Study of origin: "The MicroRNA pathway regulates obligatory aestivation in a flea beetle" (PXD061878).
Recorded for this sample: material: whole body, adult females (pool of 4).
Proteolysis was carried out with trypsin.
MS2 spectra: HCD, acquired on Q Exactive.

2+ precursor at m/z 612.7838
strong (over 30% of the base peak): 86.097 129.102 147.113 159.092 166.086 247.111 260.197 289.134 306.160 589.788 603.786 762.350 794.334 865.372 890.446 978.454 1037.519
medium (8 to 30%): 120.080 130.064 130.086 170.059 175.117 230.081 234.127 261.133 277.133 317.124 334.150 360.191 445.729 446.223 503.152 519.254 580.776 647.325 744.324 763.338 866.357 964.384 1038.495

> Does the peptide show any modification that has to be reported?
Yes. What should be reported: oxidation on M2.

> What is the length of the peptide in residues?
10 residues in total.

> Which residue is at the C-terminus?
Arginine, written R.

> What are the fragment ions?
306.160 y2, 247.111 b2, 978.454 y8, 865.372 y7, 289.134 y2-NH3, 794.334 y6, 86.097 imm L/I, 175.117 y1, 360.191 b3

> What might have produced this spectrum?
VM(+15.99)IATEEEMR (99%)
Looks chimeric with: WFKDEEEIK/2 at m/z 612.30, with 147.113 y1, 260.197 y2, 647.325 y5, 762.350 y6, 890.446 y7, 1037.519 y8